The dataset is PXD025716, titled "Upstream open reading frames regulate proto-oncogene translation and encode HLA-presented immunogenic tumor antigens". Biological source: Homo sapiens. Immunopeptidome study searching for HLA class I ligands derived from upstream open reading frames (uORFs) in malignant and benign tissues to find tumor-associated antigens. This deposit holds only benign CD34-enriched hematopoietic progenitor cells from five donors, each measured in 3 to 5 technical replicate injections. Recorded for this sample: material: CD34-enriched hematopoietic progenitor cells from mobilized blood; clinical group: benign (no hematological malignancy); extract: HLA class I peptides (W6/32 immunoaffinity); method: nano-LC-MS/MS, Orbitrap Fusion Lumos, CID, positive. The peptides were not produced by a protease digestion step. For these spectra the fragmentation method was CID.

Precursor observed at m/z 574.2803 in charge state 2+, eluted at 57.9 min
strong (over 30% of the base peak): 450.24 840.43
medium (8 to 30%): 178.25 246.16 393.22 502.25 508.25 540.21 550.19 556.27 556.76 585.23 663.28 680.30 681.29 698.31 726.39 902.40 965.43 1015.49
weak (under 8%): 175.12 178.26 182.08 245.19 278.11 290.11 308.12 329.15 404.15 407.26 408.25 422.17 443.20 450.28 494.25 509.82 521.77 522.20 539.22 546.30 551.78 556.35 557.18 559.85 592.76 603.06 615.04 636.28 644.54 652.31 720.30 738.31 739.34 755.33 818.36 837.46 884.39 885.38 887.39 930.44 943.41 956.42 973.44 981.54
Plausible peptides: {"GSYNYLGFAR": "secure"}
Modified residues: none | Molecular formula: C53H74N14O15 | Share of listed intensity explained: 64% | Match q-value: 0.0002 | Protein match: Serine palmitoyltransferase 2 (SPTLC2, O15270) | Organism: Homo sapiens | Measured neutral mass: 1146.546 Da
Ion assignments: y1 at 175.12, y2 at 246.16, y3 at 393.22, y4 at 450.24, y6 at 726.39, y7 at 840.43, y8 2+ at 502.25, b3 at 308.12, b4 at 422.17, b5 at 585.23, b6 at 698.31, b7 at 755.33, b8 at 902.40, b9 at 973.44, y5-NH3 at 546.30, b3-H2O at 290.11, b4-H2O at 404.15, b6-H2O at 680.30, b6-NH3 at 681.29, b7-NH3 at 738.31, b8-H2O at 884.39, b8-NH3 at 885.38, b9-NH3 at 956.42, int(YN) at 278.11